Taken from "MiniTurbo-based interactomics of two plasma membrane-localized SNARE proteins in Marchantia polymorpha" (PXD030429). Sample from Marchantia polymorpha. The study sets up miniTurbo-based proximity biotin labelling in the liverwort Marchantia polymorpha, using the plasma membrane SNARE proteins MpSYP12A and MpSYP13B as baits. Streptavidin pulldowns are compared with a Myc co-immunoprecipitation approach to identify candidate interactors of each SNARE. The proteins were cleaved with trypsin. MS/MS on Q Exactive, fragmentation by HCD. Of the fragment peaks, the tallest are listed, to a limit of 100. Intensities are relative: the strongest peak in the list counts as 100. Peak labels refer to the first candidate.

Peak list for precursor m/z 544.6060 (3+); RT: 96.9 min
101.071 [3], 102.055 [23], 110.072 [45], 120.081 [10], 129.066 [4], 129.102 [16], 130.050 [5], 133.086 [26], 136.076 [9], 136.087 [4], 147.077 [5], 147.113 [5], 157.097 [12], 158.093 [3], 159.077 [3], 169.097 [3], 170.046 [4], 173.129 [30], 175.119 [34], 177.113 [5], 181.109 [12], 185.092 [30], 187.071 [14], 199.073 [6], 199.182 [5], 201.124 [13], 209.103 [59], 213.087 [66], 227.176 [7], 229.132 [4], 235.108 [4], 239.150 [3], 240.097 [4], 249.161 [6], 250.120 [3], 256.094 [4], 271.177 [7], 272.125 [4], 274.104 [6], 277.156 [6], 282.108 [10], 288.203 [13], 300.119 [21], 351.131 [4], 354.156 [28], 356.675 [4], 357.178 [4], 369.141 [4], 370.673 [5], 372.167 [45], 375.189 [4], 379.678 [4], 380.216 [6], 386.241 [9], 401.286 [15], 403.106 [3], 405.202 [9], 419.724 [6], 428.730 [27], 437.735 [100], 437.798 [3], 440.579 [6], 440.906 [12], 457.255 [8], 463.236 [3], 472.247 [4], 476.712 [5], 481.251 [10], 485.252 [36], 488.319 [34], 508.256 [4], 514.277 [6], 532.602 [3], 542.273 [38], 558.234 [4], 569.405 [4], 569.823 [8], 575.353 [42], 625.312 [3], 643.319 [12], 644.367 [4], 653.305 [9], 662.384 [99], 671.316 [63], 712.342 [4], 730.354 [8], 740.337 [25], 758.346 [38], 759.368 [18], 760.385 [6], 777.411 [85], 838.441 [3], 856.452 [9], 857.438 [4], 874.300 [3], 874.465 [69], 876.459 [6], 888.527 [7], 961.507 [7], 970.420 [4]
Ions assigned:
  175.119 y1
  288.203 y2
  401.286 y3
  488.319 y4
  575.353 y5
  662.384 y6
  777.411 y7
  874.465 y8
  437.735 y8++
  481.251 y9++
  209.103 b2
  372.167 b3
  485.252 b4
  542.273 b5
  671.316 b6
  758.346 b7
  379.678 b7++
  970.420 b9
  158.093 y1-NH3
  271.177 y2-NH3
  644.367 y6-H2O
  760.385 y7-NH3
  856.452 y8-H2O
  857.438 y8-NH3
  428.730 y8-H2O++
  472.247 y9-H2O++
  354.156 b3-H2O
  653.305 b6-H2O
  740.337 b7-H2O
  370.673 b7-H2O++
  476.712 b9-H2O++
  181.109 a2
  457.255 a4
  514.277 a5
  643.319 a6
  730.354 a7
  157.097 internal-SP-CO
  159.077 internal-GE-CO
  173.129 internal-SI-CO
  185.092 internal-SP
  187.071 internal-GE
  199.182 internal-II-CO
  201.124 internal-SI
  213.087 internal-PD
  227.176 internal-II
  235.108 internal-AY
  249.161 internal-YL-CO
  256.094 internal-GES-H2O
  274.104 internal-GES
  277.156 internal-YL
  282.108 internal-SPD-H2O
  300.119 internal-SPD
  375.189 internal-SSSI
  102.055 E immonium
  110.072 H immonium
  136.076 Y immonium
Leading candidate: HAYLGESPDSSSIIR (99%)
Elemental formula: C70H110N20O25 | Monoisotopic mass: 1630.7951 Da | Share of listed intensity explained: 83% | Backbone bonds with an ion: 13 of 14 | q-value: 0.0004 | Protein match: RRM domain-containing protein (AXG93_4324s1470, A0A176W012) | Protein's organism: Marchantia polymorpha